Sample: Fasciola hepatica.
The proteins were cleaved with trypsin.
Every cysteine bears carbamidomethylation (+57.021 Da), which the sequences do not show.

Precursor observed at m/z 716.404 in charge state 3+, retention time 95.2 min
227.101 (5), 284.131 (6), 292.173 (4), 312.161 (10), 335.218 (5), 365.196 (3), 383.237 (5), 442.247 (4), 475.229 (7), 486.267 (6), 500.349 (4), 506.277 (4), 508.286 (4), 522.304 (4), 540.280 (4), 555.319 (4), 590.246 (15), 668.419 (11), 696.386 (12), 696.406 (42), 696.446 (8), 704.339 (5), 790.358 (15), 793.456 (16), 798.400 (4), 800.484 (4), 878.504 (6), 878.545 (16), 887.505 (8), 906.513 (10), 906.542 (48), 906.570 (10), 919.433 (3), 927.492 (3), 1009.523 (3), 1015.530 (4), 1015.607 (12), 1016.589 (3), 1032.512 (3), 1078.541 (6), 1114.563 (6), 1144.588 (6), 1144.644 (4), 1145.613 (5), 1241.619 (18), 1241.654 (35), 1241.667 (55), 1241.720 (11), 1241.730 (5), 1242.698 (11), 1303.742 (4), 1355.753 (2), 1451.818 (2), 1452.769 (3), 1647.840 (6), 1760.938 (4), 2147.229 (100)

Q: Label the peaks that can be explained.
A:
mz,ion
486.27,b4
500.35,y4
508.29,y9++
696.41,b6
793.46,b7
800.48,y6
878.55,a8
887.51,y7
906.54,b8
1144.59,y10
1241.67,y11
1242.70,b12-H2O
1451.82,y13
1647.84,b15
1760.94,b16

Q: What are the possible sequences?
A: LRDTPIPIPEGASYHILVR (0.99)

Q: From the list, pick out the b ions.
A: b4, b6, b7, b8, b15 and b16.

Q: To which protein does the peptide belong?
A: Rho GDP dissociation inhibitor (D915_009732, A0A2H1BV14), residues 89 to 107.